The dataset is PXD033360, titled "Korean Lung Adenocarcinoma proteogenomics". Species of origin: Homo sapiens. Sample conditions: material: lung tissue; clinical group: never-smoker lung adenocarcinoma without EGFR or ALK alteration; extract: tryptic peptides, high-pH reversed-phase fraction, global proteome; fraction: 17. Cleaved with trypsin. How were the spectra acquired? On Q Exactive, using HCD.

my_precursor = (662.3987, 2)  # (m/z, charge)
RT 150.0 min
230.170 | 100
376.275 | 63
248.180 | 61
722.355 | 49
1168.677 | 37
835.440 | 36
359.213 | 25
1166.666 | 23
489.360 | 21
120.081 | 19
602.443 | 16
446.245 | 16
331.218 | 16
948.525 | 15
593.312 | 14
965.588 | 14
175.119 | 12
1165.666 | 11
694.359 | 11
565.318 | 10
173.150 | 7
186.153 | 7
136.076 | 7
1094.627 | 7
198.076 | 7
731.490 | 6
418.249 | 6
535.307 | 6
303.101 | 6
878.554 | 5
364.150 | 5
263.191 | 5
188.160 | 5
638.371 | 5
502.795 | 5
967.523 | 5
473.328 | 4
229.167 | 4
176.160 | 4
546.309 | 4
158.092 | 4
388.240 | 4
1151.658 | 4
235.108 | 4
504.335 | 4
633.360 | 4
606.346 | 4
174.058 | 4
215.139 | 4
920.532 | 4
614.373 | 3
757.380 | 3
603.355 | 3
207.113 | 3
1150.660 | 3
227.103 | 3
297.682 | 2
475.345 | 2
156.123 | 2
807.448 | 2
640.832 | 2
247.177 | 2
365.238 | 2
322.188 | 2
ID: [TMT6plex]-ESFELIK[TMT6plex]
P(correct): 0.99
Alternatives: nothing close
Formula: C56[13C]8H104N10[15N]2O17
Theoretical neutral mass: 1322.7851 Da
Precursor error: -1.7 ppm
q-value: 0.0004
From protein: Sodium channel protein type 7 subunit alpha (SCN7A, Q01118)
Organism: Homo sapiens
Neutral mass: 1322.783 Da
Order taken from the database: none
Peak identities:
m/z 120.081: immonium F
m/z 207.113: internal SF-CO
m/z 230.170: cleaved tag
m/z 235.108: internal SF
m/z 331.218: a1
m/z 359.213: b1
m/z 364.150: internal SFE
m/z 376.275: y1
m/z 418.249: a2
m/z 446.245: b2
m/z 489.360: y2
m/z 565.318: a3
m/z 593.312: b3
m/z 602.443: y3
m/z 694.359: a4
m/z 722.355: b4
m/z 731.490: y4
m/z 807.448: a5
m/z 835.440: b5
m/z 878.554: y5
m/z 920.532: a6
m/z 948.525: b6
m/z 965.588: y6